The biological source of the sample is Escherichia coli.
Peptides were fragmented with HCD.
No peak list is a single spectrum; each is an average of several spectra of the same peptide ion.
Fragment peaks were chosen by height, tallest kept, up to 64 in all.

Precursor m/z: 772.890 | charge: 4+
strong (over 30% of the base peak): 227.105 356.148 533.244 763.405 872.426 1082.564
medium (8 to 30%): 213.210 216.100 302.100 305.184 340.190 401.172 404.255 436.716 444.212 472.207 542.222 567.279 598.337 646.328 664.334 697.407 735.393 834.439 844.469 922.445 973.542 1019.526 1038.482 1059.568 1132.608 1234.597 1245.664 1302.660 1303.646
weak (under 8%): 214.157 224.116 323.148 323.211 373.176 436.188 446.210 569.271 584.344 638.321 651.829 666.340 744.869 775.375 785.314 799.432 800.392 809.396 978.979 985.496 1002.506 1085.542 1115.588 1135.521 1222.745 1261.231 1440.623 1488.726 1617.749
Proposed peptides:
- VKNELSQYGILPEEWGGESQFVH[Carbamidomethyl]VSAK, high, 99%
PTMs: carbamidomethylation on H23; Theoretical neutral mass: 3087.5302 Da; Share of listed intensity explained: 31%; Bonds covered: 14 of 26; Source protein: Translation initiation factor IF-2 (infB, P0A705); Position in protein: 510-536; Residues whose order the peaks leave open: V1-L5, S6-Q7, Y8-G9, P12-E13, G16-E18, S19-Q20, S25-K27
Ions assigned: 305.184 y3, 340.190 int(LPE), 356.148 int(PEE), 404.255 y4, 436.188 int(SQYG), 444.212 int(NELS), 542.222 int(PEEW), 584.344 b5, 598.337 y5, 651.829 y12++, 697.407 y6, 744.869 y13++, 799.432 b7, 800.392 y14-H2O++, 809.396 y14++, 844.469 y7, 978.979 y17++, 1002.506 b9-NH3, 1019.526 b9, 1059.568 y9, 1115.588 b10-NH3, 1132.608 b10, 1245.664 b11, 1302.660 y12, 1303.646 y12 M+1, 1488.726 y13, 1617.749 y14